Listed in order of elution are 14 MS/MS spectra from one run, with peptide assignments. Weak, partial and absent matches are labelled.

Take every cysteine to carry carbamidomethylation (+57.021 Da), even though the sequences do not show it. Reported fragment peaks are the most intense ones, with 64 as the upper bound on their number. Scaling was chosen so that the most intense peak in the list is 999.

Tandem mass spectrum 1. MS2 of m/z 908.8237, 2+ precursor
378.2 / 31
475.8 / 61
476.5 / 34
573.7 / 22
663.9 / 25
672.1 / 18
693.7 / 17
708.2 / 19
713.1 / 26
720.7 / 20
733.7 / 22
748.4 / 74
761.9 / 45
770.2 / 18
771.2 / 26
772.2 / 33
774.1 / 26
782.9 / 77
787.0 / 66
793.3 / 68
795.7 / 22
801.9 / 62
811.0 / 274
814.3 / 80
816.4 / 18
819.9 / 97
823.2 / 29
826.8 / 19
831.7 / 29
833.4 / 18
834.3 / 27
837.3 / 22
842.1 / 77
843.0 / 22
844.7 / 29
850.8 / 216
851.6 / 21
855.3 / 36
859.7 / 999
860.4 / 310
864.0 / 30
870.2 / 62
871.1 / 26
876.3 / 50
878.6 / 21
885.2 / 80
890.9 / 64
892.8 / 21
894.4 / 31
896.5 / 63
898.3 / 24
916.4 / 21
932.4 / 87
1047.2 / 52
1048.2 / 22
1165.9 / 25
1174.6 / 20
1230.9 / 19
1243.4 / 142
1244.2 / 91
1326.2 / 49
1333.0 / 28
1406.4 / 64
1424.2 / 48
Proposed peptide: GPS[Phospho]AT[Phospho]PVDCS[Phospho]LCGKK (0.98)
Calculated monoisotopic mass: 1815.6375 Da
Explained intensity: 36%
Explained peaks:
672.1	b7-H3PO4
770.2	b7
772.2	y6
834.3	y7-H3PO4
859.7	precursor-H3PO4²⁺
885.2	b8
932.4	y7
1047.2	y8
1243.4	y10
1406.4	y11-H2O

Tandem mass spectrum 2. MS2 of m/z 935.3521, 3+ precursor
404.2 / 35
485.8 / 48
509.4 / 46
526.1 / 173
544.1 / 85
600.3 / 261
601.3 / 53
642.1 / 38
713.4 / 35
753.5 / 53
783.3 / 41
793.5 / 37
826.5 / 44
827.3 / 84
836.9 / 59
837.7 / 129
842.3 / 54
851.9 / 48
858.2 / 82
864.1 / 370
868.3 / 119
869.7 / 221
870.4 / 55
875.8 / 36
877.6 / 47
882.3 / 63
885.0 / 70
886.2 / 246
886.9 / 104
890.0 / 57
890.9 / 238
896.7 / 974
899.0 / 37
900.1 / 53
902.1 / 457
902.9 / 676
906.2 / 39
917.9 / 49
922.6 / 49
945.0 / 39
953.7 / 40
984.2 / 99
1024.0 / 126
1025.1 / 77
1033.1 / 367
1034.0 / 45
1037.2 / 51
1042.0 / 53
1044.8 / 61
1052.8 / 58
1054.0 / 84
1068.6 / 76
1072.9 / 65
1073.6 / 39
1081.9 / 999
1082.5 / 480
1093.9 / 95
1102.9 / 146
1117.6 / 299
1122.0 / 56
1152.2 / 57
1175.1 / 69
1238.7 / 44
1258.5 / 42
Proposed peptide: S[Phospho]NSSDAPGEESS[Phospho]S[Phospho]ETEKEIPVEQK (0.20); SNSS[Phospho]DAPGEESS[Phospho]S[Phospho]ETEKEIPVEQK (0.15); S[Phospho]NSSDAPGEES[Phospho]SS[Phospho]ETEKEIPVEQK (0.10); S[Phospho]NSSDAPGEES[Phospho]S[Phospho]SETEKEIPVEQK (0.05)
These differ only in where the modification sits.
Explained peaks (top candidate):
404.2	y3
544.1	b6-H3PO4
600.3	y5
601.3	y5 M+1
642.1	b6
713.4	y6
827.3	b9-H3PO4 or y14-H3PO4²⁺
875.8	y14²⁺
902.9	precursor-H3PO4³⁺
917.9	b16²⁺
1033.1	y18-H3PO4²⁺ or y17²⁺
1054.0	b19-H3PO4²⁺
1068.6	y19-H3PO4²⁺
1081.9	y18²⁺
1093.9	b19-H2O²⁺
1102.9	b19²⁺ or b20-H3PO4²⁺
1117.6	y19²⁺
1152.2	b21-H3PO4²⁺
1175.1	y20²⁺

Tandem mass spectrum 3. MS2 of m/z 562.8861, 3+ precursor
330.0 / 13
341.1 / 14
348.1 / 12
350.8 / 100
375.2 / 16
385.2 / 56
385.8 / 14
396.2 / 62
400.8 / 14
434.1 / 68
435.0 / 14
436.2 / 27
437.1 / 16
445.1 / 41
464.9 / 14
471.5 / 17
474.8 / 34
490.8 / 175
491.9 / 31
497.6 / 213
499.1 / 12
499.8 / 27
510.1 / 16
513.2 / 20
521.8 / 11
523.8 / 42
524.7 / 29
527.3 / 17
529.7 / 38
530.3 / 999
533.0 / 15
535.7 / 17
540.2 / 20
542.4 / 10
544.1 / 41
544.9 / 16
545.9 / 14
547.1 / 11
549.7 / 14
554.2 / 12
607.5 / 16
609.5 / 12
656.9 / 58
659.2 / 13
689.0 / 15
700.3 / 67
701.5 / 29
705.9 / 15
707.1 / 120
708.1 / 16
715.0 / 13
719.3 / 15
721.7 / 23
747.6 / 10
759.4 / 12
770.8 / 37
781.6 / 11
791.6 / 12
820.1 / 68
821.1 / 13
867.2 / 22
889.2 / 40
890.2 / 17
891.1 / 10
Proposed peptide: RS[Phospho]S[Phospho]SELS[Phospho]PEVVEK (0.40); RSS[Phospho]S[Phospho]ELS[Phospho]PEVVEK (0.30); RS[Phospho]SS[Phospho]ELS[Phospho]PEVVEK (0.30)
These differ only in where the modification sits.
Explained peaks (top candidate):
350.8	y6²⁺
385.2	y7-H3PO4²⁺
434.1	y7²⁺
445.1	b7-H3PO4²⁺
490.8	y8²⁺
530.3	precursor-H3PO4³⁺
700.3	y6
701.5	y6 M+1
707.1	b5
708.1	b5 M+1
721.7	b12-H3PO4²⁺
770.8	b12²⁺
820.1	b6
821.1	b6 M+1
867.2	y7
889.2	b7-H3PO4
890.2	b7-H3PO4 M+1

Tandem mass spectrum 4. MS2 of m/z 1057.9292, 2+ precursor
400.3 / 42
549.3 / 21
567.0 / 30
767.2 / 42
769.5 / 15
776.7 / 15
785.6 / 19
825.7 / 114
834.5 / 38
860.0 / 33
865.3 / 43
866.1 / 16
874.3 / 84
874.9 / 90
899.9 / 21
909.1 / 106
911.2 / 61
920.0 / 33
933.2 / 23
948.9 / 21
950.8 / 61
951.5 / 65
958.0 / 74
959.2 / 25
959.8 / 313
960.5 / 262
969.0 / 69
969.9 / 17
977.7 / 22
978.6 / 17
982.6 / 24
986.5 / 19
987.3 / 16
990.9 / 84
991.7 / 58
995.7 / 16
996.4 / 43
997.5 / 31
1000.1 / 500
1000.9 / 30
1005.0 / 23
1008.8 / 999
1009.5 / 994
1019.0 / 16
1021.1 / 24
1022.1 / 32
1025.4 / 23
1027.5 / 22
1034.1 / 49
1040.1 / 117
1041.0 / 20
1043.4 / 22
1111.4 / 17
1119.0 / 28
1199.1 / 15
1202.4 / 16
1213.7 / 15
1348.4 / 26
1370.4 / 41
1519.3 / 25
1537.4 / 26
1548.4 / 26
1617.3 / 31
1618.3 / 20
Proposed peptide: SLS[Phospho]PLS[Phospho]GTTDTKAES[Phospho]PAGR (0.75); SLS[Phospho]PLSGTT[Phospho]DTKAES[Phospho]PAGR (0.10); SLS[Phospho]PLSGT[Phospho]TDTKAES[Phospho]PAGR (0.10)
These differ only in where the modification sits.
Explained peaks (top candidate):
400.3	y4
549.3	y5-H2O
567.0	y5
767.2	y7
825.7	y15²⁺ or y16-H3PO4²⁺
874.3	y16²⁺
909.1	y17-H3PO4²⁺
958.0	y17²⁺
996.4	y9
997.5	y9 M+1
1008.8	precursor-H3PO4²⁺
1202.4	b11-H2O
1348.4	b12
1370.4	y13
1537.4	y14
1548.4	b14

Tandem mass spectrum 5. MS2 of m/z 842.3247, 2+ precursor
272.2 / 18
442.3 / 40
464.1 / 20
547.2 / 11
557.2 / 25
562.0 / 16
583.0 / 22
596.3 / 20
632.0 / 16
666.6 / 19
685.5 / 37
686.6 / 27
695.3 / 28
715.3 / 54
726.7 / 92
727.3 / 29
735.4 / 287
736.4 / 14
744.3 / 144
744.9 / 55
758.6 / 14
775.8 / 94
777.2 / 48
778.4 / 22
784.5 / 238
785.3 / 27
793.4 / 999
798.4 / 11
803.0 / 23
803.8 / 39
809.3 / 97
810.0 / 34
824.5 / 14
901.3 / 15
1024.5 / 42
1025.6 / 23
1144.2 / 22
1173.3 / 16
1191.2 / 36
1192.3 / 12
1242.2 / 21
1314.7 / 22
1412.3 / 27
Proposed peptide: S[Phospho]SS[Phospho]AS[Phospho]PELKDGLPR (0.65); SS[Phospho]S[Phospho]AS[Phospho]PELKDGLPR (0.20); S[Phospho]S[Phospho]SAS[Phospho]PELKDGLPR (0.10)
These differ only in where the modification sits.
Explained peaks (top candidate):
272.2	y2
442.3	y4
464.1	y8²⁺
557.2	y5
562.0	b5-H3PO4
583.0	y11-H3PO4²⁺
596.3	y10²⁺
685.5	y6
715.3	y12²⁺
793.4	precursor-H3PO4²⁺
901.3	b8-H3PO4
1024.5	y9
1025.6	y9 M+1
1144.2	b10-H3PO4
1242.2	b10
1314.7	b12-H3PO4
1412.3	b12

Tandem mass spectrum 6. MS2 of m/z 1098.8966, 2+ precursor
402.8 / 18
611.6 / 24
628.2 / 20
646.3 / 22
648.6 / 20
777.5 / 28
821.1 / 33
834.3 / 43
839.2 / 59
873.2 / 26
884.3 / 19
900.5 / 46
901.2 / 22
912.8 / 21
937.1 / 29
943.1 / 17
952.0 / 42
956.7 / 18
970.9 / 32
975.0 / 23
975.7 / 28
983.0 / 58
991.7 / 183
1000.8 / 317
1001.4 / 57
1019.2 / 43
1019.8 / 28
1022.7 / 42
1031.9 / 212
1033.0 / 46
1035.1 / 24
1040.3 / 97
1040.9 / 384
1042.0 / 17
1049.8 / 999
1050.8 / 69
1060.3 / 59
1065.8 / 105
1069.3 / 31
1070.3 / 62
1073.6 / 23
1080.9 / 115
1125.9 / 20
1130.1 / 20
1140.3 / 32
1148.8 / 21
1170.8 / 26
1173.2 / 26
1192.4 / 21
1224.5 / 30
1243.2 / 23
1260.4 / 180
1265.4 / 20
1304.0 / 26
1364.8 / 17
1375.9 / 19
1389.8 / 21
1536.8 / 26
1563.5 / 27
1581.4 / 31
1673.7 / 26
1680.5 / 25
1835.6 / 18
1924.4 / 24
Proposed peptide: SATLS[Phospho]S[Phospho]TESTAS[Phospho]GMQDEVR (0.50); SAT[Phospho]LS[Phospho]STESTAS[Phospho]GMQDEVR (0.10); SAT[Phospho]LSS[Phospho]TESTAS[Phospho]GMQDEVR (0.10); SATLS[Phospho]ST[Phospho]ESTAS[Phospho]GMQDEVR (0.05)
These differ only in where the modification sits.
Explained peaks (top candidate):
628.2	y5-H2O
646.3	y5
777.5	y6
834.3	y7
839.2	b8-H3PO4
912.8	y15²⁺
937.1	b8
970.9	y17-H3PO4²⁺
1001.4	y8
1019.8	y17²⁺
1049.8	precursor-H3PO4²⁺
1260.4	y11
1265.4	b12-H3PO4
1581.4	b15-H3PO4

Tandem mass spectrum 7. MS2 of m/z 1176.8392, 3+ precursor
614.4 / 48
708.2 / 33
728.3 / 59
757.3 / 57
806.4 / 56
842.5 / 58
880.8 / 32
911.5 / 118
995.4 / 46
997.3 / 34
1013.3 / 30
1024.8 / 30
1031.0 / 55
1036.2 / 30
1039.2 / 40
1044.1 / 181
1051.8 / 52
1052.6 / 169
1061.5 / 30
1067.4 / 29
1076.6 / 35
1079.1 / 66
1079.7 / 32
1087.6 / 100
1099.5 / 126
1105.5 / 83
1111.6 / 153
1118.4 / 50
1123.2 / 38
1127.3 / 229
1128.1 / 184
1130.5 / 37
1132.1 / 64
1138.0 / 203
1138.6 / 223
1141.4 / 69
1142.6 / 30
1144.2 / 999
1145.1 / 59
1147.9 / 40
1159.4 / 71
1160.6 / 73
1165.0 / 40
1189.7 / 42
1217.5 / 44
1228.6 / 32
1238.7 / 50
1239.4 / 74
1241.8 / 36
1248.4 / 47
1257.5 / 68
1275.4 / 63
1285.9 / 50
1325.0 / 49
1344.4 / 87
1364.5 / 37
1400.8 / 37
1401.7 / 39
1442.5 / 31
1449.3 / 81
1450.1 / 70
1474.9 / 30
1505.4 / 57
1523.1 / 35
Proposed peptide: AQSTNQTQTDSLS[Phospho]PS[Phospho]PNPVS[Phospho]PVPLNNPTSGPR (0.50); AQSTNQT[Phospho]QTDSLSPS[Phospho]PNPVS[Phospho]PVPLNNPTSGPR (0.10); AQS[Phospho]TNQTQTDSLSPS[Phospho]PNPVS[Phospho]PVPLNNPTSGPR (0.10); AQSTNQTQT[Phospho]DSLSPS[Phospho]PNPVS[Phospho]PVPLNNPTSGPR (0.05)
These differ only in where the modification sits.
Explained peaks (top candidate):
614.4	y6
728.3	y7
1044.1	y19²⁺
1052.6	y10
1127.3	y20²⁺
1144.2	precursor-H3PO4³⁺
1257.5	b12-H2O
1275.4	b12
1344.4	b13-H3PO4 or b24²⁺
1442.5	b13
1449.3	b26-H2O²⁺

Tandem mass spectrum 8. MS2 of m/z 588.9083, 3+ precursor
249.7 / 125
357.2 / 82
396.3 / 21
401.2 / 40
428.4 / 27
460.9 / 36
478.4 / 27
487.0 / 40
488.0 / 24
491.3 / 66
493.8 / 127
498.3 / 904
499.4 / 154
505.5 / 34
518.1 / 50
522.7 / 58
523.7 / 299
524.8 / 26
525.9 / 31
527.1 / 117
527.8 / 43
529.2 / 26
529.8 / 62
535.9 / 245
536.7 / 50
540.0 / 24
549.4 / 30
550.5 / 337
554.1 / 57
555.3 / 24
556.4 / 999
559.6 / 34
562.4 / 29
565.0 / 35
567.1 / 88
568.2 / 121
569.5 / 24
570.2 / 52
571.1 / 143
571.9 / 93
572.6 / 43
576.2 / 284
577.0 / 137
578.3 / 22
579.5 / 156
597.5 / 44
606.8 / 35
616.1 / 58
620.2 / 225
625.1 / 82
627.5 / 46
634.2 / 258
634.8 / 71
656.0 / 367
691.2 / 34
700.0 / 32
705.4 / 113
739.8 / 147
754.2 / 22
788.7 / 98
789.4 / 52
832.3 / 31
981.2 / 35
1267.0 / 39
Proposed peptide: TSS[Phospho]VGGHS[Phospho]S[Phospho]QVPLLR (0.85); TS[Phospho]SVGGHS[Phospho]S[Phospho]QVPLLR (0.10)
These differ only in where the modification sits.
Calculated monoisotopic mass: 1763.7046 Da
Explained intensity: 54%
Explained peaks (top candidate):
249.7	y4²⁺
357.2	b4-H3PO4
401.2	y3
493.8	y13-H3PO4³⁺
498.3	y4
499.4	y4 M+1
535.9	b10-H3PO4²⁺
556.4	precursor-H3PO4³⁺
578.3	y10-H3PO4²⁺
579.5	y5-H2O
597.5	y5
606.8	y11-H3PO4²⁺
625.1	b11-H2O²⁺
627.5	y10²⁺
634.2	b11²⁺ or b12-H3PO4²⁺
656.0	y11²⁺
705.4	y12²⁺
788.7	y13²⁺
832.3	y14²⁺

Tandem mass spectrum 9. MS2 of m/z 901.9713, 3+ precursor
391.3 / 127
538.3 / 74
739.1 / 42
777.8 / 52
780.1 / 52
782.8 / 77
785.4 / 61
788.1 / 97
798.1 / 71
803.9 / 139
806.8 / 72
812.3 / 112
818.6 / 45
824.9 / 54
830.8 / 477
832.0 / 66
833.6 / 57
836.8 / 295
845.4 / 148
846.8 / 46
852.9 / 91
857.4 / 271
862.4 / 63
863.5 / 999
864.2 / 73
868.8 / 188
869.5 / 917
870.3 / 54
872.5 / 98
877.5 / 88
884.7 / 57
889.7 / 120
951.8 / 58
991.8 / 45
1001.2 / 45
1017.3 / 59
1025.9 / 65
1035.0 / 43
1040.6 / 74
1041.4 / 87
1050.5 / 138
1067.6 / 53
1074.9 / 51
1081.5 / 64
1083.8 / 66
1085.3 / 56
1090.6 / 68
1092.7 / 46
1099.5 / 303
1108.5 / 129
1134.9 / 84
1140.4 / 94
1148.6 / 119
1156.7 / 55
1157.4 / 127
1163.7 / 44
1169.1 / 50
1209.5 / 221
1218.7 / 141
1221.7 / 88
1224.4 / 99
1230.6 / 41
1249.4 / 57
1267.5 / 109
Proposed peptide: AVS[Phospho]GYQSHDDSS[Phospho]DNS[Phospho]ECSFPFK (0.20); AVSGYQS[Phospho]HDDSS[Phospho]DNS[Phospho]ECSFPFK (0.10); AVS[Phospho]GYQSHDDS[Phospho]SDNS[Phospho]ECSFPFK (0.10); AVS[Phospho]GYQSHDDS[Phospho]S[Phospho]DNSECSFPFK (0.05)
These differ only in where the modification sits.
Explained peaks (top candidate):
391.3	y3
538.3	y4
782.8	y12²⁺
785.4	y6
812.3	b14²⁺ or b8-H3PO4
845.4	y20³⁺
846.8	b15-H3PO4²⁺
869.5	precursor-H3PO4³⁺
1035.0	b18-H3PO4²⁺
1040.6	b17²⁺
1081.5	y8
1083.8	b18²⁺
1108.5	b19-H3PO4²⁺
1134.9	y19-H3PO4²⁺
1140.4	b10
1148.6	b19-H2O²⁺
1157.4	b19²⁺ or b20-H3PO4²⁺
1218.7	y20-H3PO4²⁺
1230.6	b21-H3PO4²⁺
1267.5	y20²⁺

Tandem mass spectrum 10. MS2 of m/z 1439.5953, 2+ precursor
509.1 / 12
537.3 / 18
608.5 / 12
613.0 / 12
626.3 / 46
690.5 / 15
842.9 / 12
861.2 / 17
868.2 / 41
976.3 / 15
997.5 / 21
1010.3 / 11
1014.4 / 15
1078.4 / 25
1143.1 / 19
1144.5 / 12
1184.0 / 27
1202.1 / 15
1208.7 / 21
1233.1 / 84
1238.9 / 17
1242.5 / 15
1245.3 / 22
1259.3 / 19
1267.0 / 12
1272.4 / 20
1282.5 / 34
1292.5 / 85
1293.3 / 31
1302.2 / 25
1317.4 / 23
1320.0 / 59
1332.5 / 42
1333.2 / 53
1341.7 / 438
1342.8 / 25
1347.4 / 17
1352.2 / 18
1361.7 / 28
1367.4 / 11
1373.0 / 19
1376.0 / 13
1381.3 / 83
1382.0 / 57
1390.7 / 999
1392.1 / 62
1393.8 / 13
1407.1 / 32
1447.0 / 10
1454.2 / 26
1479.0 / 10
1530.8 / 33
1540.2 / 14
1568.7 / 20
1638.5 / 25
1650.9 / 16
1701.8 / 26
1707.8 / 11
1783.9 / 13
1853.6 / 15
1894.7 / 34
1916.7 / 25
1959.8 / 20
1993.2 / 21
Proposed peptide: VGASVLVPYGAES[Phospho]S[Phospho]EES[Phospho]DEESKGLAK (0.55); VGASVLVPYGAES[Phospho]SEES[Phospho]DEES[Phospho]KGLAK (0.15); VGASVLVPYGAES[Phospho]S[Phospho]EESDEES[Phospho]KGLAK (0.15)
These differ only in where the modification sits.
Explained peaks (top candidate):
626.3	b7
1184.0	y21-H3PO4²⁺
1233.1	y21²⁺
1272.4	y11
1292.5	b13-H2O
1361.7	y24²⁺
1381.3	y25-H2O²⁺
1390.7	precursor-H3PO4²⁺
1894.7	y17-H3PO4

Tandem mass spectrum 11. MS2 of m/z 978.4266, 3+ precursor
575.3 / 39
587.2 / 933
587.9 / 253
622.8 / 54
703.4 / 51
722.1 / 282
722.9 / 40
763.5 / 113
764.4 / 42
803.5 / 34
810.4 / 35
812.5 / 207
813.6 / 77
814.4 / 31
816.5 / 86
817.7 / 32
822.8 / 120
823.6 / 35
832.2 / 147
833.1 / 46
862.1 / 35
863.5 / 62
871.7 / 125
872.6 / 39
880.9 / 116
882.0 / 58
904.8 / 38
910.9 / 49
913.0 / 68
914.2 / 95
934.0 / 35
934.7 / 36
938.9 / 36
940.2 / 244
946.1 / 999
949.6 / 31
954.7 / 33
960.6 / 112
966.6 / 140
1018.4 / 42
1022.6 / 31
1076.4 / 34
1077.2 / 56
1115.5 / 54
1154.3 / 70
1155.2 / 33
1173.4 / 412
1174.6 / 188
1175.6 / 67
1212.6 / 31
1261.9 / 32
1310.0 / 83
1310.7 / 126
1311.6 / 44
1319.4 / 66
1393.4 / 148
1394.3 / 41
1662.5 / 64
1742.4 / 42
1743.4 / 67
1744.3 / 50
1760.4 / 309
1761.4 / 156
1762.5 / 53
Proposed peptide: S[Phospho]PLLS[Phospho]ASHSGNVT[Phospho]PTAPPYLQESSPR (0.20); S[Phospho]PLLSAS[Phospho]HSGNVT[Phospho]PTAPPYLQESSPR (0.20); S[Phospho]PLLSASHS[Phospho]GNVT[Phospho]PTAPPYLQESSPR (0.15); SPLLS[Phospho]AS[Phospho]HSGNVT[Phospho]PTAPPYLQESSPR (0.15)
These differ only in where the modification sits.
Explained peaks (top candidate):
575.3	y5
587.2	y10²⁺
622.8	y11²⁺
703.4	y6
722.1	y13²⁺
763.5	y14-H3PO4²⁺
812.5	y14²⁺
816.5	y7
832.2	b16-H3PO4²⁺
862.1	y15²⁺
871.7	b16-H2O²⁺
880.9	b16²⁺
946.1	precursor-H3PO4³⁺
1076.4	y9
1173.4	y10
1174.6	y10 M+1
1310.7	b12
1311.6	b12 M+1
1393.4	b13-H3PO4
1394.3	b13-H3PO4 M+1
1760.4	b16
1761.4	b16 M+1

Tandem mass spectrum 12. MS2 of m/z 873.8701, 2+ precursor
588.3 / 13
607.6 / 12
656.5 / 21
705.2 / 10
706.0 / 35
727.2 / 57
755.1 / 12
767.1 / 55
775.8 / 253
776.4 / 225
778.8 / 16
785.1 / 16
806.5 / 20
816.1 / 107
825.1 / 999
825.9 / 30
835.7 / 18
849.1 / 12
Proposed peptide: S[Phospho]AVS[Phospho]S[Phospho]LRAFQTLAR (0.70)
Explained peaks:
656.5	y11-H3PO4²⁺
706.0	y12-H3PO4²⁺
767.1	b6-H2O
806.5	y7
825.1	precursor-H3PO4²⁺

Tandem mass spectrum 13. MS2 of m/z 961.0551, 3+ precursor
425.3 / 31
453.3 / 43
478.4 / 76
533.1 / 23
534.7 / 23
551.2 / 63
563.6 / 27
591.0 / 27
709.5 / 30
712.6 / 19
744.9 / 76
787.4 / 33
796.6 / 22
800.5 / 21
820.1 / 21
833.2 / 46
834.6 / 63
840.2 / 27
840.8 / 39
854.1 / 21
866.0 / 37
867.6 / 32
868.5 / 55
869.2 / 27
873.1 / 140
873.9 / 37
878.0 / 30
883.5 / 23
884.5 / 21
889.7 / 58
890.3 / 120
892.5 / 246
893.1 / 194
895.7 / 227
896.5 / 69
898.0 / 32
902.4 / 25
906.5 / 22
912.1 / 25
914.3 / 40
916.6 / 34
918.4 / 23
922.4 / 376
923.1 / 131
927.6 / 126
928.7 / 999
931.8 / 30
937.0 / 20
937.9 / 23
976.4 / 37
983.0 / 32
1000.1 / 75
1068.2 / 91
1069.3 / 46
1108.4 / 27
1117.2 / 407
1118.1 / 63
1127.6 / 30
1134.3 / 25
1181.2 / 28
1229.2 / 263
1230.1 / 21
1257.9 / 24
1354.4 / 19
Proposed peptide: S[Phospho]PCGS[Phospho]PGQS[Phospho]PPTGYSILSPAHFSGPR (0.85)
Calculated monoisotopic mass: 2880.1381 Da
Explained intensity: 45%
Explained peaks:
551.2	b5-H3PO4
744.9	y14²⁺
833.2	b8-H3PO4
868.5	y8
873.1	y24³⁺ or y25-H3PO4³⁺
892.5	y17²⁺
928.7	precursor-H3PO4³⁺
1117.2	y21²⁺
1229.2	y23²⁺

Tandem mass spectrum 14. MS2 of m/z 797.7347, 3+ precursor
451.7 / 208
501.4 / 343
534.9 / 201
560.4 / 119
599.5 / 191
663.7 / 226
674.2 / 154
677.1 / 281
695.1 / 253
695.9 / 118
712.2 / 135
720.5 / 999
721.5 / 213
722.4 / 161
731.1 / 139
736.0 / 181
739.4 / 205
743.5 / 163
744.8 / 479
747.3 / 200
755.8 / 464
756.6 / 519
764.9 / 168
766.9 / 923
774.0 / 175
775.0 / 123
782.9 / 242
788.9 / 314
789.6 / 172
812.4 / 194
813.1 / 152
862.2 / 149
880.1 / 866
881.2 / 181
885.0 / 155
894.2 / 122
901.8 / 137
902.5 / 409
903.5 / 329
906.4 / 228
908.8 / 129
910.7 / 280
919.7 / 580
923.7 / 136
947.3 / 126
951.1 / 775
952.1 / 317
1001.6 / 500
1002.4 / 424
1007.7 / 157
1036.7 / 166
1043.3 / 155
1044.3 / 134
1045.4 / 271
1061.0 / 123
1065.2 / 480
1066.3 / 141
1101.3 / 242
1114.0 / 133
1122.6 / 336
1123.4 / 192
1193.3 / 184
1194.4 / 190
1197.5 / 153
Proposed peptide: [Carbamyl]-MESYDVIANQPVVIDNGSGVIK (0.60)
Explained peaks:
451.7	y9²⁺
501.4	y10²⁺
560.4	y6
599.5	y12²⁺
674.2	y7
720.5	y14²⁺
755.8	y15²⁺
812.4	y16²⁺
862.2	y17²⁺
902.5	y9
919.7	y18²⁺
1001.6	y10
1194.4	b10
1197.5	y12

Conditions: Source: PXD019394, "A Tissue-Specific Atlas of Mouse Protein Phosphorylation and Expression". Sample organism: Mus musculus. Recorded for this sample: run type: fraction series; material: testis; extract: phosphopeptides, SCX-IMAC enrichment; fraction: 2. The digesting enzyme was trypsin. The peptide ions were fragmented by CID; the mass spectrometer was LTQ Orbitrap. Expect fragment mass errors of up to 0.5 m/z.